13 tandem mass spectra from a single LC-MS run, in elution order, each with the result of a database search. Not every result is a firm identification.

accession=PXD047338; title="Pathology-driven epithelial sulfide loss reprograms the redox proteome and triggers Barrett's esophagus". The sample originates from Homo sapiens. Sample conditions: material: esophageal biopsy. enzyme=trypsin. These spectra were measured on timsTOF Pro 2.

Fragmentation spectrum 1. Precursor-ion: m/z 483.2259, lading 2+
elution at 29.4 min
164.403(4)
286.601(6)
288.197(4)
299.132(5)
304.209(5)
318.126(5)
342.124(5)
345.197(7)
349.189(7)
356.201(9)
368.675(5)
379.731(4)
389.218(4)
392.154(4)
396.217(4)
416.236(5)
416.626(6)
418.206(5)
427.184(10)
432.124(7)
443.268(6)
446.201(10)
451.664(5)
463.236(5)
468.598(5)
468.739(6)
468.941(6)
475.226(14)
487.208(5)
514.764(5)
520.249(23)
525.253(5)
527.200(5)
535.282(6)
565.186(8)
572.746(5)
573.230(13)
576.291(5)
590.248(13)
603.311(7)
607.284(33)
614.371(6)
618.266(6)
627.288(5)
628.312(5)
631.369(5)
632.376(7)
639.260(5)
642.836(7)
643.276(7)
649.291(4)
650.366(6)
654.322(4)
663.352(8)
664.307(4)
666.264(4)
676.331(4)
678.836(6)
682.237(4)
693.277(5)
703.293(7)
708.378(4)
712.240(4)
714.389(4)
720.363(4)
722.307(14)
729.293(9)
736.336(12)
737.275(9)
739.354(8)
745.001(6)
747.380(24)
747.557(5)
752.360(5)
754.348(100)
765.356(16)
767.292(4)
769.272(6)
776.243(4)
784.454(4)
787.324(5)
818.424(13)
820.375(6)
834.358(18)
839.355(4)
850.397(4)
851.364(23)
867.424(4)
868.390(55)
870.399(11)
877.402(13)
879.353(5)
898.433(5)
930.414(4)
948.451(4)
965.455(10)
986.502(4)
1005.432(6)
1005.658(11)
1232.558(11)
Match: PNFSGNW[+15.9949]K - 0.75
Labelled peaks:
754.35 y6
868.39 y7
607.28 y5
520.25 y4
851.36 y7-NH3
590.25 y5-NH3
736.34 y6-H2O
446.20 b4
349.19 y2
368.68 y6-H2O^2
418.21 a4

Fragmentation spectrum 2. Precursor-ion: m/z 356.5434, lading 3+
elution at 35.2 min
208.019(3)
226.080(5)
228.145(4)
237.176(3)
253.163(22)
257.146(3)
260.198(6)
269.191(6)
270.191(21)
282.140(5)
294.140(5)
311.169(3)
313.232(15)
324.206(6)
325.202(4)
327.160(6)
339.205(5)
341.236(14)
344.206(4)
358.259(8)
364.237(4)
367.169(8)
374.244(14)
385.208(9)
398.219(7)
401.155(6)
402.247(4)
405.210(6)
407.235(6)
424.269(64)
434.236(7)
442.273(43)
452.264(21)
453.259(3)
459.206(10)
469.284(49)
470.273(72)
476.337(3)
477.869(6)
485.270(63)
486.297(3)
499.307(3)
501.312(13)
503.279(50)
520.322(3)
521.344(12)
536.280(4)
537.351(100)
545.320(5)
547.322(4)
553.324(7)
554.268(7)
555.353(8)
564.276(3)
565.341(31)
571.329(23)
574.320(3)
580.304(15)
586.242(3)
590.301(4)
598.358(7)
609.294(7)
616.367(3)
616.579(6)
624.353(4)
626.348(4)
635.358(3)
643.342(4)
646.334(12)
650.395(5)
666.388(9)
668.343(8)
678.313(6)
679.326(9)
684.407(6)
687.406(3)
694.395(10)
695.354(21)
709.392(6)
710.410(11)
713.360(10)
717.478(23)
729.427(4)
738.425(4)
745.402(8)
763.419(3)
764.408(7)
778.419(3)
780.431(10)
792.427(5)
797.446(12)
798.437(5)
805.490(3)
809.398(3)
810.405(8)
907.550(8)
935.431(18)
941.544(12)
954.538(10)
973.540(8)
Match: LRAE[-18.0106]IENIK - 0.80
Labelled peaks:
537.35 a5
424.27 a4
485.27 y4-H2O
503.28 y4
565.34 b5
253.16 b2-NH3
452.26 b4
270.19 b2
313.23 a3
341.24 b3
374.24 y3
694.40 b6
954.54 y8
780.43 y7-H2O
598.36 y5-H2O
324.21 b3-NH3
709.39 y6-H2O
260.20 y2
798.44 y7
616.37 y5

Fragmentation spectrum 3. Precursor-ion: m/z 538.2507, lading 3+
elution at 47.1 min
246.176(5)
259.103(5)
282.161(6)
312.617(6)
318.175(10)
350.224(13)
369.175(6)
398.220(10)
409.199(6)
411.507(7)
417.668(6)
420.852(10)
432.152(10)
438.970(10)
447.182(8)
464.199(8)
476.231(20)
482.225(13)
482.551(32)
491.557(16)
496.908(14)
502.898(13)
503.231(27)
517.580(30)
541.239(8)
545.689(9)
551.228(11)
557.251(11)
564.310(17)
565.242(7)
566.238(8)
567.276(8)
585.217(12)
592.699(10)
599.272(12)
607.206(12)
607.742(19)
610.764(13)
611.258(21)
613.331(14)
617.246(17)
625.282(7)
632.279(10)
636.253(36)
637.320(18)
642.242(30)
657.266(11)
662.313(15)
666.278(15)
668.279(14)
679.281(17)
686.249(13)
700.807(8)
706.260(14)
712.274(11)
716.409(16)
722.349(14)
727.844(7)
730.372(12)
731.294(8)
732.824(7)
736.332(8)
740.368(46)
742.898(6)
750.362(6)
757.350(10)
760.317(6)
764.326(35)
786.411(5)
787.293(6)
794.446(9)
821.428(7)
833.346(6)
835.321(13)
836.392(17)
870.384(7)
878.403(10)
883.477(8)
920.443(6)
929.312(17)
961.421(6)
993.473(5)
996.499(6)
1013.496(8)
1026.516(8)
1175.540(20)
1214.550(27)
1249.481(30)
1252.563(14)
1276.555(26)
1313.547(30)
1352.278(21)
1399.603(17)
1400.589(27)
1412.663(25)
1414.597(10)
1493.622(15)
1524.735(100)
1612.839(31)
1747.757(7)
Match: no peptide assigned

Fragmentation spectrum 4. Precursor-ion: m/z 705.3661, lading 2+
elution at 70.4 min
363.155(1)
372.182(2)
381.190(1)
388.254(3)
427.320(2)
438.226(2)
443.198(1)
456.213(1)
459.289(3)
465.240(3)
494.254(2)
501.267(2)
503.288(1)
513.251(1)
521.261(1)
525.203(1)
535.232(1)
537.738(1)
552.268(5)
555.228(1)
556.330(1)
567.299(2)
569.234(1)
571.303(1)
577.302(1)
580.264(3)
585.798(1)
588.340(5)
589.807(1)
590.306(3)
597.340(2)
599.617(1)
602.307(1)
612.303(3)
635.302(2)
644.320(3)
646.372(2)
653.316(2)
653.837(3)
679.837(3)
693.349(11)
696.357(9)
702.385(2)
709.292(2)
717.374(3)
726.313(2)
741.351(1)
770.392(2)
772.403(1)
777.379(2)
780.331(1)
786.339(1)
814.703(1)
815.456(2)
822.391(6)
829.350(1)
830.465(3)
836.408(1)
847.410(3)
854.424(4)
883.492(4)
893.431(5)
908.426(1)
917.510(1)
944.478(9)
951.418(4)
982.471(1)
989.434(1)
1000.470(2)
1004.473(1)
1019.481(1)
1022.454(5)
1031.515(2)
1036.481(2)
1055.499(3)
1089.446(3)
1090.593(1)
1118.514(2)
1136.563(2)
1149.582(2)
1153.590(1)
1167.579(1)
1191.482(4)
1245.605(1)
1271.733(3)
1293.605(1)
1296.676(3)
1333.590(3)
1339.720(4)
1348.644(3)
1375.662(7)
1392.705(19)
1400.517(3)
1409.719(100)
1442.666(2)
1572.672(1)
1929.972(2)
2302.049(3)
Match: NKLAELEEALQK and an aluminium ion in place of three protons (+23.958 Da), position not fixed by the fragments - 0.75
Labelled peaks:
1409.72 precursor
693.35 b6
696.36 precursor-H2O^2
822.39 b7
552.27 a5
830.47 y7
717.37 y6
388.25 y3
459.29 y4
580.26 b5
1036.48 y9-H2O
1245.61 b11-H2O
1167.58 y10
571.30 y5-NH3

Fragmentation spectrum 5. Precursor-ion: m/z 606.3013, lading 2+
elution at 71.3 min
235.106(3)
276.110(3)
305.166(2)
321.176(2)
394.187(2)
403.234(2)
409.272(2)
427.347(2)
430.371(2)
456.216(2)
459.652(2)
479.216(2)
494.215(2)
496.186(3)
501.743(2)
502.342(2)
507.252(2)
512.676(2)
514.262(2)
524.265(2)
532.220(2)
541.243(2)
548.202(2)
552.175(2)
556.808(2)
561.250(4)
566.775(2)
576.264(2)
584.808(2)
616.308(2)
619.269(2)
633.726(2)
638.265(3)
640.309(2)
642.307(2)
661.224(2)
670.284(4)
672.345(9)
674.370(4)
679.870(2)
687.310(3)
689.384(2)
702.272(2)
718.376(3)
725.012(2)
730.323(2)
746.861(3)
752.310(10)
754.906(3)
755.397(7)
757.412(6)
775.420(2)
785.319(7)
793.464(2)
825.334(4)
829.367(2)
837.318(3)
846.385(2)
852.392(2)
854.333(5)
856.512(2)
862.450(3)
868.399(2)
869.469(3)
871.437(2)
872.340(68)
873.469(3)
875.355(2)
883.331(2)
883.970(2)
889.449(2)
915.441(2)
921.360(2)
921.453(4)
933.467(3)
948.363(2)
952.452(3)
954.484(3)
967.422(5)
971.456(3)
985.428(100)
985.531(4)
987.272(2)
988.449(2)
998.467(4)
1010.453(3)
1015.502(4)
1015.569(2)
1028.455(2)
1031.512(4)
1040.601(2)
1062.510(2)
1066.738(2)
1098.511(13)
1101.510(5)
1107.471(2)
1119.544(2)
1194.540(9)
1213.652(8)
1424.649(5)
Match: LLLSDM[+31.9898]WSSK - 0.85 / LLLSDMW[+31.9898]SSK - 0.05
The doubt is over which residue is modified.
Labelled peaks, assuming the first:
985.43 y8
872.34 y7
1098.51 y9
785.32 y6
967.42 y8-H2O
854.33 y7-H2O
670.28 y5
507.25 y4
552.18 internal SDM[+31.9898]W
321.18 y3
541.24 y9-NH3^2

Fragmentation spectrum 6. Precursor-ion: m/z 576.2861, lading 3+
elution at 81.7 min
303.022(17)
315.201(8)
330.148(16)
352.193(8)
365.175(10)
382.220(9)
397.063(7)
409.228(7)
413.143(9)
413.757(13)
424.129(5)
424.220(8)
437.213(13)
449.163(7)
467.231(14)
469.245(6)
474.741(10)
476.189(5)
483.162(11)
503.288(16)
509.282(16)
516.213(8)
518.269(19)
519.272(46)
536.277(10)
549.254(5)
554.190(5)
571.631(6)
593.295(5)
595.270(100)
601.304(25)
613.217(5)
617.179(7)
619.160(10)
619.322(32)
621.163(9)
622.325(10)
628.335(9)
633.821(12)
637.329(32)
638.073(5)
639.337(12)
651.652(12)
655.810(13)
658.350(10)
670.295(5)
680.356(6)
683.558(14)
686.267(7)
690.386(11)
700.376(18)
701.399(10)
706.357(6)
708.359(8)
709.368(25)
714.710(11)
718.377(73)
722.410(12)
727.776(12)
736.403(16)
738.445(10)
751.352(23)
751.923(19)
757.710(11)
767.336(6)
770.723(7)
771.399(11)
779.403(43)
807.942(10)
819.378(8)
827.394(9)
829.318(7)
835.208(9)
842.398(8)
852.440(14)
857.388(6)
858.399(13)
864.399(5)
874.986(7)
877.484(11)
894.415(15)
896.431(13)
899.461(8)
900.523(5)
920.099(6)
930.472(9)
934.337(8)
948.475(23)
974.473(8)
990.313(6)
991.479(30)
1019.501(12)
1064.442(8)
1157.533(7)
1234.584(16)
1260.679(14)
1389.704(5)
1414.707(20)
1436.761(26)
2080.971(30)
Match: EAVHVTVPDAITEW[+31.9898]K - 0.90
Labelled peaks:
595.27 y4
718.38 b7-H2O
779.40 y6
637.33 b6
619.32 b6-H2O
991.48 y8
948.48 b9
518.27 b5-H2O
736.40 b7
894.42 y7
437.21 b4
1019.50 b10
365.18 y2
536.28 b5
474.74 b9^2
930.47 b9-H2O
708.36 y5
449.16 internal TEW[+31.9898]

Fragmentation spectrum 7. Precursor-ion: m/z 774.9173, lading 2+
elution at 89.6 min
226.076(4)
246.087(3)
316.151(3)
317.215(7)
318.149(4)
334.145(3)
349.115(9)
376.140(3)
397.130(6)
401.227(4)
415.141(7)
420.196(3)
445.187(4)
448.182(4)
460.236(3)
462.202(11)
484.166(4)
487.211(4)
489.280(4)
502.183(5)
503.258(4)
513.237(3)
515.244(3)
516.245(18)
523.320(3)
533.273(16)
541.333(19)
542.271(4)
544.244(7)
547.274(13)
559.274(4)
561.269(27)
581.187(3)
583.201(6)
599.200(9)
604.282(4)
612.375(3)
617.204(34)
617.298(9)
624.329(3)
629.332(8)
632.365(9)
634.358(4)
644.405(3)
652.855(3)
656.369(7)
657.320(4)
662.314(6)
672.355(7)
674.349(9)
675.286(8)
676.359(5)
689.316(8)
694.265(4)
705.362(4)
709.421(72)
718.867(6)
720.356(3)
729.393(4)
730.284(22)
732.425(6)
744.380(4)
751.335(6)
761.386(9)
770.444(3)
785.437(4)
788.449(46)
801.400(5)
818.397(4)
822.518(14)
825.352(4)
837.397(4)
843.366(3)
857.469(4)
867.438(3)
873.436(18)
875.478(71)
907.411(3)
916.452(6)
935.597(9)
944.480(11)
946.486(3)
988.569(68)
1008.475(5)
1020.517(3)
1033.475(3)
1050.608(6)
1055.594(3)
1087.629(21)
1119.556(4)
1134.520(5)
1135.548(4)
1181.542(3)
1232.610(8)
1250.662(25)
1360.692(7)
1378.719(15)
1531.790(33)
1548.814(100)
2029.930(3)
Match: LGQM[+31.9898]VLSGVDTVLGK - 0.90
Labelled peaks:
875.48 y9
988.57 y10
788.45 y8
561.27 b5
1250.66 y12
1087.63 y11
533.27 a5
1378.72 y13
462.20 b4
632.37 y6
349.12 internal GQM[+31.9898]
674.35 b6
761.39 b7
1232.61 b12
544.24 b5-NH3
317.22 y3
1360.69 y13-H2O
818.40 b8
448.18 internal GQM[+31.9898]V
857.47 y9-H2O
657.32 b6-NH3
770.44 y8-H2O
316.15 internal VDT

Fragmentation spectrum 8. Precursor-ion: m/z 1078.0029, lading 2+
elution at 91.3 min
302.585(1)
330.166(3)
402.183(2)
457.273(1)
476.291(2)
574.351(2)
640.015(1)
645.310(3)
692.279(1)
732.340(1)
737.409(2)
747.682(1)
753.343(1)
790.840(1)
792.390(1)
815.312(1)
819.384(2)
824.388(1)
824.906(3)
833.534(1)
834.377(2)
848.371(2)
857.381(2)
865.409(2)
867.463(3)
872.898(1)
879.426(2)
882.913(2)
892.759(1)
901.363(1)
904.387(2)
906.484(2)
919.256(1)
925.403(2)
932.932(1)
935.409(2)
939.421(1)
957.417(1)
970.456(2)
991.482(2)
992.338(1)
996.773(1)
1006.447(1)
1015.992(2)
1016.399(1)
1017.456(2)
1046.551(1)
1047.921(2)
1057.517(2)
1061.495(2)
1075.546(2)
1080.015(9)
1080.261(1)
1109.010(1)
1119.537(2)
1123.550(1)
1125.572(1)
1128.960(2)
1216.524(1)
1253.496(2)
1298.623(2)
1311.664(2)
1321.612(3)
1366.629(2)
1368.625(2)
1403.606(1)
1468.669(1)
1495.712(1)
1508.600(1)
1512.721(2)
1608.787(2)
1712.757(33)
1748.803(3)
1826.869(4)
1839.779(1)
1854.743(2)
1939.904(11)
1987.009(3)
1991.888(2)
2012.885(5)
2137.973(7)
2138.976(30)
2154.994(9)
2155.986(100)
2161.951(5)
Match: SEIIPM[+15.9949]FSN[+0.9840]LASDEQDSVR - 0.65
Labelled peaks:
1712.76 y15
2154.99 precursor
330.17 b3
1321.61 y12
935.41 y8
848.37 y7
1119.54 y10
1006.45 y9
1468.67 y13

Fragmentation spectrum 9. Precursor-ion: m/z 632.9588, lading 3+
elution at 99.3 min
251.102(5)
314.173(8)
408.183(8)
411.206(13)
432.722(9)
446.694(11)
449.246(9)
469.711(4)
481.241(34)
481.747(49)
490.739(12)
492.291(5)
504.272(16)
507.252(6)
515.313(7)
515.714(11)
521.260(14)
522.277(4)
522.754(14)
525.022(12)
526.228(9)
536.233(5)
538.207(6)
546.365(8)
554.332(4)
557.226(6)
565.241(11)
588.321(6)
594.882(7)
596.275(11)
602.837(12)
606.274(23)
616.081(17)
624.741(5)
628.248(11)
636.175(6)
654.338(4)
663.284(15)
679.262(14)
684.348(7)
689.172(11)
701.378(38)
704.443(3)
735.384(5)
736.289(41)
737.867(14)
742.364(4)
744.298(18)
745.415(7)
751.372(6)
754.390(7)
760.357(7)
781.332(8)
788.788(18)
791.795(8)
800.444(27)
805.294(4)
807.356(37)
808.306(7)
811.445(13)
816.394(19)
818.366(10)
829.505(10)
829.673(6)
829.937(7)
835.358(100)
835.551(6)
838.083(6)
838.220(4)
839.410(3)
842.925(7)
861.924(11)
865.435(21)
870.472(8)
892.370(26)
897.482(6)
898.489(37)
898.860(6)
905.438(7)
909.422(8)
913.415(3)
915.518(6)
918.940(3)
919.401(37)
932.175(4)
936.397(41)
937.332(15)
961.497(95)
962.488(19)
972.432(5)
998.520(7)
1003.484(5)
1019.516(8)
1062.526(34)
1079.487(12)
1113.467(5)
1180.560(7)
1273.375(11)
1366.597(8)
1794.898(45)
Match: DYREDGVTPYM[+15.9949]IFFK - 0.99
Labelled peaks:
835.36 b7
961.50 y7
736.29 b6
936.40 b8
701.38 y5
807.36 a7
481.24 y7^2
1062.53 y8
663.28 b11-H2O^2
679.26 b5
449.25 y7-CH4SO^2
432.72 y6^2
684.35 y5-NH3
897.48 y7-CH4SO
251.10 a2
554.33 y4

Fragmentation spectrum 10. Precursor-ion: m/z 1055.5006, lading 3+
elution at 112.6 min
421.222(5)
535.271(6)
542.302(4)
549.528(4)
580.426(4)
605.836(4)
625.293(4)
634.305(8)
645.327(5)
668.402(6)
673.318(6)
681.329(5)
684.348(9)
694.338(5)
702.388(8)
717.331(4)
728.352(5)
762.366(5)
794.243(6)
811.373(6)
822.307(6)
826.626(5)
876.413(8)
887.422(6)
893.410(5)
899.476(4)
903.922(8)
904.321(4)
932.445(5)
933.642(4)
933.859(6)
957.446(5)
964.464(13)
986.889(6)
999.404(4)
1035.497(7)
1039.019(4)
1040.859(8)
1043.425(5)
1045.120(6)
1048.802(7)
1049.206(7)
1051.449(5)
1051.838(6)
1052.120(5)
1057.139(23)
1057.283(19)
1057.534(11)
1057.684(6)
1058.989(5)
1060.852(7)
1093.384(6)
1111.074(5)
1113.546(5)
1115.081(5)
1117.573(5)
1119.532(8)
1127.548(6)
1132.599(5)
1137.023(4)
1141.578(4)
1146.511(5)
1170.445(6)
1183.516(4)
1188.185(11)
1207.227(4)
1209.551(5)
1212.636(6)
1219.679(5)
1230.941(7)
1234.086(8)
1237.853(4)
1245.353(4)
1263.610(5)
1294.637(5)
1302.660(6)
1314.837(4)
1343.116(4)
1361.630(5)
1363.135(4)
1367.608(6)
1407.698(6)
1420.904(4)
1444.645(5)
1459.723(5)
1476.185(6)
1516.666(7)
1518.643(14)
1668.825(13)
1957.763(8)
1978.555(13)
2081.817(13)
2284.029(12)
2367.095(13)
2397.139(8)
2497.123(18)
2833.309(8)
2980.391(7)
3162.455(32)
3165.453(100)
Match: no confident match

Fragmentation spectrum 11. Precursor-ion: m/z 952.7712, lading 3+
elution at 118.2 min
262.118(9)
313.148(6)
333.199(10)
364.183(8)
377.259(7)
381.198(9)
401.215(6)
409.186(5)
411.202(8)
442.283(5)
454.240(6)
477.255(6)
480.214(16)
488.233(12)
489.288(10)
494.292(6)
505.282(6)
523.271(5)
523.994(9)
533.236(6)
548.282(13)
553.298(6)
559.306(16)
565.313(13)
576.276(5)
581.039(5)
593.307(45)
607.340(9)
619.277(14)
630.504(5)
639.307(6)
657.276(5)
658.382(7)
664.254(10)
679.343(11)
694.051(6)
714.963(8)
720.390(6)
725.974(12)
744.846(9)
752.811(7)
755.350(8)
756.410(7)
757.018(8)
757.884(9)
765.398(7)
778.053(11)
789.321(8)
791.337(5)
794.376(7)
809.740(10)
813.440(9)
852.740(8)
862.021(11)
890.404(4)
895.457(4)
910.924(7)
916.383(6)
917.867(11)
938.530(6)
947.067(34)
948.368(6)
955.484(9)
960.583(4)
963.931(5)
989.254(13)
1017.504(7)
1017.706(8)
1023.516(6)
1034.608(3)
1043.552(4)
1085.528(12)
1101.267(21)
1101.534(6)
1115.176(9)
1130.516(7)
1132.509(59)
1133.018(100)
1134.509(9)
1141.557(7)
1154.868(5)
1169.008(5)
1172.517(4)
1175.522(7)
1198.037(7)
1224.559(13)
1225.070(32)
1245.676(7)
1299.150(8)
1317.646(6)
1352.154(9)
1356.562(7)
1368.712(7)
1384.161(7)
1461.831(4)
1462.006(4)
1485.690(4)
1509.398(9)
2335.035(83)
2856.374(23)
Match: FNFLAPELPAVSEFSTSETM[+15.9949]GHSADR - 0.35
Labelled peaks:
1133.02 y21^2 13C
2335.04 y22
1132.51 y21^2
593.31 b5
1225.07 y23^2 13C
565.31 a5
1224.56 y23^2
607.34 internal PELPAV
262.12 b2
409.19 b3
576.28 b5-NH3

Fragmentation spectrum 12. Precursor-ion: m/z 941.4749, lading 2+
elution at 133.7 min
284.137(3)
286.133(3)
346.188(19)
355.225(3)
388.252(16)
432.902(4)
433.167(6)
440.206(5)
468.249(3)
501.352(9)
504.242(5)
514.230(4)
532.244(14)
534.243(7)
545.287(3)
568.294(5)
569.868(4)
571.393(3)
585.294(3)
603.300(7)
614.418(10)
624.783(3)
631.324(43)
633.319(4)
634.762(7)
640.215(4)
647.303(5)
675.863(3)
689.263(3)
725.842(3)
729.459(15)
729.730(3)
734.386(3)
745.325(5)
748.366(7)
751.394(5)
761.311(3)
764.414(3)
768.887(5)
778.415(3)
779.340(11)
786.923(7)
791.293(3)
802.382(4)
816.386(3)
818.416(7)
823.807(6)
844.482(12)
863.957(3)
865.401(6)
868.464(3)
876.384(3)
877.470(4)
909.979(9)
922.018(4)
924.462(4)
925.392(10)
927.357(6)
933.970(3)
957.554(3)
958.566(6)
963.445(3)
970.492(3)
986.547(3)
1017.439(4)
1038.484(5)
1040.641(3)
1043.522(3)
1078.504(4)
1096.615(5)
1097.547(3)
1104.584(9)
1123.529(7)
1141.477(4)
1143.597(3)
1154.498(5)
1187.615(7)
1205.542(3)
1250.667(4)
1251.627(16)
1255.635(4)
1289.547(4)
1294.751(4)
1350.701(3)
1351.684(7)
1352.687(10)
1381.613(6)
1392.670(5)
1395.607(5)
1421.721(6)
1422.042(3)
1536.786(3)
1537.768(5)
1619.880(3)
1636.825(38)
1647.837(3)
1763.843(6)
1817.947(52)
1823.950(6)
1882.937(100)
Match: M[+15.9949]VVDAVMM[+31.9898]LDDLLQLK - 0.75 / M[+15.9949]VVDAVM[+31.9898]MLDDLLQLK - 0.15
The doubt is over which residue is modified.
Labelled peaks, assuming the first:
631.32 b6
388.25 y3
1251.63 y10
729.46 y6
532.24 b5
844.48 y7
614.42 y5
925.39 b8
818.42 y14^2
1421.72 y12
1381.61 b12
768.89 y13^2
1038.48 b9
514.23 b5-H2O
1350.70 y11
675.86 y11^2
957.55 y8
1536.79 y13
468.25 b5-CH4SO

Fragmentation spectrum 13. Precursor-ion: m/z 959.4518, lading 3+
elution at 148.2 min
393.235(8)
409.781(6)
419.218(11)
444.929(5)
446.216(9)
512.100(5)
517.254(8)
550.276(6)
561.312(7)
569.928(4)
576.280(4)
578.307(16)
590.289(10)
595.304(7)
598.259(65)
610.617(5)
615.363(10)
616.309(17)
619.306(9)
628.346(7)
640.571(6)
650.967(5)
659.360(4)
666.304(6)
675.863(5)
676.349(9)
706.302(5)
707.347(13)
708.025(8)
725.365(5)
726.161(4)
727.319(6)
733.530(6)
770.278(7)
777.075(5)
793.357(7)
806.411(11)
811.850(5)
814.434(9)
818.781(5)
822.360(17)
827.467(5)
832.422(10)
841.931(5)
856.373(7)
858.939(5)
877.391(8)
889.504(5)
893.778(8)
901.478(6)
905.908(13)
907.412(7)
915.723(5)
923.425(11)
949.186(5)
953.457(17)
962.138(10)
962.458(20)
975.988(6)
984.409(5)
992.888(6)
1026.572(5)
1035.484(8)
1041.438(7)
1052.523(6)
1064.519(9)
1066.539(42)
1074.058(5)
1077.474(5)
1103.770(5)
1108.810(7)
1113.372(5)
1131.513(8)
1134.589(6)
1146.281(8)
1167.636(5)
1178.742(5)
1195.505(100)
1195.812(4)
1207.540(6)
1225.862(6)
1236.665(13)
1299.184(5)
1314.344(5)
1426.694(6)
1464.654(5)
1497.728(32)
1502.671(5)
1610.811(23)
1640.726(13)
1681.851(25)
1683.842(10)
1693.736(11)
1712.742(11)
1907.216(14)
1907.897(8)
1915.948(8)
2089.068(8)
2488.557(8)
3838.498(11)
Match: YAETLFDILVAGGM[+15.9949]LAPGGTLADDM[+31.9898]MR - 0.20 / YAETLFDILVAGGM[+15.9949]LAPGGTLADDMM[+31.9898]R - 0.15
The doubt is over which residue is modified.
Labelled peaks, assuming the first:
1195.51 y11
598.26 y11^2
1066.54 b9
1497.73 b14
1681.85 b16
1610.81 b15
962.46 y19^2
953.46 b8
822.36 b7-H2O
1236.67 b11
707.35 b6-H2O
905.91 y18^2
1640.73 y16
1693.74 y17-H2O
2089.07 b21-H2O
856.37 y17^2
770.28 y6
1041.44 y9
984.41 y8
811.85 y16-H2O^2